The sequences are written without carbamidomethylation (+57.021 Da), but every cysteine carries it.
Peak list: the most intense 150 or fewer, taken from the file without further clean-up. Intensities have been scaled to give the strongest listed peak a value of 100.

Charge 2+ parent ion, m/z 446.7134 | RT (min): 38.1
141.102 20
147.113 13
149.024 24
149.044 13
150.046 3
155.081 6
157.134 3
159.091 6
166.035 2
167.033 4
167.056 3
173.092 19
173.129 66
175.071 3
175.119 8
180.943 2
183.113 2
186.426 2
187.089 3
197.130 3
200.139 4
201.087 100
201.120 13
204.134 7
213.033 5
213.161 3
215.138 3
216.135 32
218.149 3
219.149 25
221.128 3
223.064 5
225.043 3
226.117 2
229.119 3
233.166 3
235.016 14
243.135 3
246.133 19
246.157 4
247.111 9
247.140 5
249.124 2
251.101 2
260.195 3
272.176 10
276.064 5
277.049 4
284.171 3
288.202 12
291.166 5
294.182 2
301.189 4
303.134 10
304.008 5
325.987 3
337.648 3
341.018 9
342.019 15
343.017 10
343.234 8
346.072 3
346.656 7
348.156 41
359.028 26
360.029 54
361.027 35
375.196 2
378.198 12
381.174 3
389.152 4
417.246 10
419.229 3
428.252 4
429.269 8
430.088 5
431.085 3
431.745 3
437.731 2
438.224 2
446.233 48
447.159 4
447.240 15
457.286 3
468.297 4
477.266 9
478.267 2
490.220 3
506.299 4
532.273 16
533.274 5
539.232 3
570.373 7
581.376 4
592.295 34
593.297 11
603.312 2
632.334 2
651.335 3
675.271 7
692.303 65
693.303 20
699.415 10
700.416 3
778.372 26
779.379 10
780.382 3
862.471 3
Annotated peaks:
  175.12 y1
  288.20 y2
  417.25 y3
  532.27 y4
  692.30 y5
  346.66 y5(2+)
  675.27 y5-NH3
  337.65 y5-H2O(2+)
  183.11 b2-H2O
  173.13 a2
  389.15 int(LCD)
  533.27 y4 13C
  693.30 y5 13C
Top hit: SLCDELR
How sure: 0.98
Elemental formula: C35H61N11O14S
Theoretical neutral mass: 891.4120 Da
Share of listed intensity explained: 20%
Bonds covered: 5 of 6
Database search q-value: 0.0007
Protein match: Microtubule-associated protein 1S (MAP1S, A6QQ70)
Protein positions: 98-104
Protein's organism: Bos taurus
Neutral mass: 891.412 Da
Probably co-isolated: IWDVSSGK (2+), giving y1 147.11, y2 204.13, y3 291.17, y4 378.20, y5 477.27, y6 592.30, y7 778.37

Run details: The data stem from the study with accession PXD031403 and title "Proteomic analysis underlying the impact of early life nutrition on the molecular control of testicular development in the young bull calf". The material is from Bos taurus. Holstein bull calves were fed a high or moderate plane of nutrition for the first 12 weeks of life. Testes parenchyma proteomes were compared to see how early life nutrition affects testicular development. Conditions of this sample: material: testes parenchyma. Digest: trypsin. Run on Q Exactive, fragmented with HCD.